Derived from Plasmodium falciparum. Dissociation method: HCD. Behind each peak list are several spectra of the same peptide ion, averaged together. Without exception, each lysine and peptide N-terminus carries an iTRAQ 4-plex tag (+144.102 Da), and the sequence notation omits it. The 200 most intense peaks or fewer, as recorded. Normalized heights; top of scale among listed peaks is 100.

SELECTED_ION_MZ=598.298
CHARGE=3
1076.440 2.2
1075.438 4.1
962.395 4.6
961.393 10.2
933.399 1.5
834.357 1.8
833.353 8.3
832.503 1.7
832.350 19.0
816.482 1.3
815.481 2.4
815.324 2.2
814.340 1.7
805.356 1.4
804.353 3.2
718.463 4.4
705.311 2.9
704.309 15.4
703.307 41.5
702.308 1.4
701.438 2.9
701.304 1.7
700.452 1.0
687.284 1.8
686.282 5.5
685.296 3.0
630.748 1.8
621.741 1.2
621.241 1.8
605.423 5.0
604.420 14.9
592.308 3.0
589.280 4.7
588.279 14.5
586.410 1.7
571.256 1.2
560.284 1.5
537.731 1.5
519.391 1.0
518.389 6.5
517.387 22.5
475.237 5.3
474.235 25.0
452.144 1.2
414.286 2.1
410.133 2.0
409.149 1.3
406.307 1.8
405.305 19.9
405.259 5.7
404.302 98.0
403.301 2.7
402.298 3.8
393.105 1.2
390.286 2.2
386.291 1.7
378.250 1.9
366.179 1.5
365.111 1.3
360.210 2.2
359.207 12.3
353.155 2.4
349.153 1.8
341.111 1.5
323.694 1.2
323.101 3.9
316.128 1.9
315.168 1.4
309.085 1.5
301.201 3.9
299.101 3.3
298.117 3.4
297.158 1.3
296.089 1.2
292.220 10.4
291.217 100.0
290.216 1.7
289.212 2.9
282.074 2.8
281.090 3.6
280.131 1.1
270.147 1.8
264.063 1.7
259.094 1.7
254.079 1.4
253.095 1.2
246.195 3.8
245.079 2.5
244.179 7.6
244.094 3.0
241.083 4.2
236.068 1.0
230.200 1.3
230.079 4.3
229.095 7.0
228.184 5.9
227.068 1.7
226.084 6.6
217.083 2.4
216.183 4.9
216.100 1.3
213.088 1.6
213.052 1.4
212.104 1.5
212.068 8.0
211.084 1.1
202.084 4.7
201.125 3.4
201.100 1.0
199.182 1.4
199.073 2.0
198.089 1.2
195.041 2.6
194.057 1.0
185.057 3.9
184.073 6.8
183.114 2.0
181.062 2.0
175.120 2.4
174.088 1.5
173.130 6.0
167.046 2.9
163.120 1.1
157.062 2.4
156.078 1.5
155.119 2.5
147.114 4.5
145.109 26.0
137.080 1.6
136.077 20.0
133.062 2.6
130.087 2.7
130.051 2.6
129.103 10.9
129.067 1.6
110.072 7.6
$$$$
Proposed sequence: VDDNDEENNSILK (prob. 99%)
Modifications: only the fixed ones; Elemental formula: C68[13C]6H121N19[15N]2O30; Monoisotopic mass: 1791.8730 Da; Bond coverage: 12 of 12; Order not fixed by the main ion series: none
Peak assignments: 145.109 (whole tag) | 173.130 (internal-SI-CO) | 174.088 (internal-NS-CO) | 183.114 (internal-SI-H2O) | 184.073 (internal-NS-H2O) | 201.100 (internal-NN-CO) | 201.125 (internal-SI) | 202.084 (internal-NS) | 216.100 (internal-EN-CO) | 216.183 (a1) | 217.083 (internal-DE-CO) | 226.084 (internal-EN-H2O) | 227.068 (internal-DE-H2O) | 229.095 (internal-NN) | 230.079 (internal-DN) | 241.083 (internal-EE-H2O) | 244.094 (internal-EN) | 244.179 (b1) | 245.079 (internal-DE) | 259.094 (internal-EE) | 291.217 (y1) | 292.220 (y1 13C) | 297.158 (internal-NSI-H2O) | 298.117 (internal-NNS-H2O) | 315.168 (internal-NSI) | 316.128 (internal-NNS) | 359.207 (b2) | 360.210 (b2 13C) | 386.291 (y2-H2O) | 404.302 (y2) | 405.305 (y2 13C) | 406.307 (y2 13C2) | 474.235 (b3) | 475.237 (b3 13C) | 517.387 (y3) | 518.389 (y3 13C) | 519.391 (y3 13C2) | 560.284 (a4) | 571.256 (b4-NH3) | 586.410 (y4-H2O) | 588.279 (b4) | 589.280 (b4 13C) | 604.420 (y4) | 605.423 (y4 13C) | 685.296 (b5-H2O) | 686.282 (b5-NH3) | 687.284 (b5-NH3 13C) | 700.452 (y5-H2O) | 701.438 (y5-NH3) | 703.307 (b5) | 704.309 (b5 13C) | 705.311 (b5 13C2) | 718.463 (y5) | 804.353 (a6) | 805.356 (a6 13C) | 814.340 (b6-H2O) | 815.324 (b6-NH3) | 815.481 (y6-NH3) | 816.482 (y6-NH3 13C) | 832.350 (b6) | 832.503 (y6) | 833.353 (b6 13C) | 834.357 (b6 13C2) | 933.399 (a7) | 961.393 (b7) | 962.395 (b7 13C) | 1075.438 (b8) | 1076.440 (b8 13C)